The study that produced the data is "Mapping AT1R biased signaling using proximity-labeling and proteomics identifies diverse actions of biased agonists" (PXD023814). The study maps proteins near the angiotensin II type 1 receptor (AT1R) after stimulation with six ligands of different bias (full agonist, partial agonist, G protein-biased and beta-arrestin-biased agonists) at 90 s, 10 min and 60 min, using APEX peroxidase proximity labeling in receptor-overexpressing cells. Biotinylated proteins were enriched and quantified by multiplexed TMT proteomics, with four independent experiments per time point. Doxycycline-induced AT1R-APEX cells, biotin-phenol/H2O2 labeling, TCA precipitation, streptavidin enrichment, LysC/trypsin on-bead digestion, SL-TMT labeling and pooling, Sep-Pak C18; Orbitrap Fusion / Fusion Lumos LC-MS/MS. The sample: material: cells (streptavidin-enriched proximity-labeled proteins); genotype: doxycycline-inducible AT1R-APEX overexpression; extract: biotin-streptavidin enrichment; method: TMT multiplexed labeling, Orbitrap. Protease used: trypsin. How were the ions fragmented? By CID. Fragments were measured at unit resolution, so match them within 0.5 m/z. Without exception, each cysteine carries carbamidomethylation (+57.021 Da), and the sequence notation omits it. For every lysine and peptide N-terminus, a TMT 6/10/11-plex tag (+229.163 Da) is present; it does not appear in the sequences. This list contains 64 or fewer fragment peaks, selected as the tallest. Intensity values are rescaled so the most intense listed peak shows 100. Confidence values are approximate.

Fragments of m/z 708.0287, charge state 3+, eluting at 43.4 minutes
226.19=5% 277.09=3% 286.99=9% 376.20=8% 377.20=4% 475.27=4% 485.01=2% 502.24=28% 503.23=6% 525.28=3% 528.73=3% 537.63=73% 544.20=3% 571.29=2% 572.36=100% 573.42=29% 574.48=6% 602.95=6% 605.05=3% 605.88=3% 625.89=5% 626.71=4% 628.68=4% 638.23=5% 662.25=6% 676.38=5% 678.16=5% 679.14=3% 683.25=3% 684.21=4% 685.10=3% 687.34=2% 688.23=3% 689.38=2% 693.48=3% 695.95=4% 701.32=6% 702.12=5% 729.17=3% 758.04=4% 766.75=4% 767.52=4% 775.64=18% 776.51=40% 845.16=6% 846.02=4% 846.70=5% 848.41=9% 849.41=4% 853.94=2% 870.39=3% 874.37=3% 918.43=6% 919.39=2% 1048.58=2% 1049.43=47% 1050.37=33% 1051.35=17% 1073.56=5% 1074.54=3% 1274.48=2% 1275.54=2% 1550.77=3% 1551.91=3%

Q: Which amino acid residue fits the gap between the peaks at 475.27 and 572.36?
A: Gap 97.09: proline (P), residue mass 97.05.

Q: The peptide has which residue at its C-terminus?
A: K (lysine).

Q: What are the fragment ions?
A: y1+ (376.20); y2+ (475.27); y3+ (572.36); y4+ (701.32); y5+ (848.41); y7+ (1073.56); y7++ (537.63); y8++ (602.95); b8+ (1049.43); b8++ (525.28); b10+ (1274.48); b12+ (1550.77); b12++ (775.64); b5-H2O+ (688.23); b10-H2O++ (628.68); b12-H2O++ (766.75); b1+ or y3++ (286.99); y3+ 13C (573.42); y5+ 13C (849.41); b8+ 13C (1050.37); y7+ 13C (1074.54)

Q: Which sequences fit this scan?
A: GACSTPDMPQFEPVK
Chance of being right: 99%

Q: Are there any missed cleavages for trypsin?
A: Zero.

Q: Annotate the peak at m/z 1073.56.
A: m/z 1073.56 is labelled y7+, which refers to the last 7 residues (PQFEPVK), charge 1+.

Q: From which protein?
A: Band 4.1-like protein 1 (EPB41L1, Q9H4G0), residues 682 to 696.

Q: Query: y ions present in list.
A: y1, y2, y3, y4, y5, y7 and y8.